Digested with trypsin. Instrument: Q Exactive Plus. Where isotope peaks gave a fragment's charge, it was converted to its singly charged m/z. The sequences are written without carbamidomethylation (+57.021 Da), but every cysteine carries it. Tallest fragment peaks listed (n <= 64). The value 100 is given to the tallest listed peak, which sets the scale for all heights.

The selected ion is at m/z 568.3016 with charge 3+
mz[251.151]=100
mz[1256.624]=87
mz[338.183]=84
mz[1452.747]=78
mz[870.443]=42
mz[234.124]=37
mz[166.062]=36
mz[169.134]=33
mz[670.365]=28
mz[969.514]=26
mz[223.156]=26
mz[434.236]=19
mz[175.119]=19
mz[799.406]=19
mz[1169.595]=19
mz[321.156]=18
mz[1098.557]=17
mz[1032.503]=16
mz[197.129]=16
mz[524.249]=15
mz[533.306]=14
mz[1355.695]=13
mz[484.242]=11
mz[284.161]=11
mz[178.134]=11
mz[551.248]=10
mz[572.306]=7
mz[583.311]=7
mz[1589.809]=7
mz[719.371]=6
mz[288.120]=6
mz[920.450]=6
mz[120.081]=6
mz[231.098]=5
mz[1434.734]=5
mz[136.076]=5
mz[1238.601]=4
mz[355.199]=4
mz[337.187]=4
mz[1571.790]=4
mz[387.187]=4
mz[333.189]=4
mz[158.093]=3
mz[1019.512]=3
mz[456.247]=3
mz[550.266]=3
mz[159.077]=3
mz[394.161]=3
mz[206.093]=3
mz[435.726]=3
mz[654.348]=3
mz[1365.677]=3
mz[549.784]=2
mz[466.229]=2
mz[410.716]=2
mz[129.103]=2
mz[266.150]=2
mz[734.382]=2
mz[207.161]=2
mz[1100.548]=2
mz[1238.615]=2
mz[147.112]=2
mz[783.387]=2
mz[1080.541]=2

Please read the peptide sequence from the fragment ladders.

Precursor: m/z 568.3016; charge: 3+; neutral mass: 1701.883 Da.

y series read C-terminus first; origin at water plus a proton (19.018):
y1 175.119: +156.101 = R
y3 333.189: +158.070 = a gap that fits A + S, or G + T (order open)
y4 434.236: +101.047 = T
y5 533.306: +99.070 = V
y6 670.365: +137.059 = H
y7 799.406: +129.041 = E
y8 870.443: +71.037 = A
y9 969.514: +99.071 = V
y10 1098.557: +129.043 = E
y11 1169.595: +71.038 = A
y12 1256.624: +87.029 = S
y13 1355.695: +99.071 = V
y14 1452.747: +97.052 = P
y15 1589.809: +137.062 = H
Step from the final y ion to the whole peptide (MH+): 113.08 = L/I

Take a proton (1.007) as the start and read the b series from the N-terminus:
b2 251.151: +250.144 = a gap that fits H + L/I (order open)
b 734.382: +483.231 = a gap that this step does not resolve

Putting the steps together: LHPVSAEVAEHVT[158.070 Da]R. This is not a full sequence. L is written for L/I.

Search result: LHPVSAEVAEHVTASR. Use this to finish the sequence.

158.070 = AS (calculated 158.069)
Whole peptide: calculated 1701.880 Da, measured 1701.883.

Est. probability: 0.99
Peaks accounted for: y_1-17 158.093, int(SA) 159.077, int(PV-28) 169.134, y_1 175.119, int(PV) 197.129, a_2 223.156, b_2 251.151, int(PVS-18) 266.150, int(PVS) 284.161, int(SAE) 288.120, y_3 333.189, int(HVT) 338.183, int(PVSA) 355.199, int(VSAE) 387.187, y_4 434.236, y_8^2+ 435.726, int(PVSAE) 484.242, y_5 533.306, y_10^2+ 549.784, int(PVSAEV) 583.311, y_6 670.365, b_7 734.382, y_7 799.406, y_8 870.443, y_9 969.514, y_10-18 1080.541, y_10 1098.557, y_11 1169.595, y_12-18 1238.615, y_12 1256.624, y_13 1355.695, y_14-18 1434.734, y_14 1452.747, y_15-18 1571.790, y_15 1589.809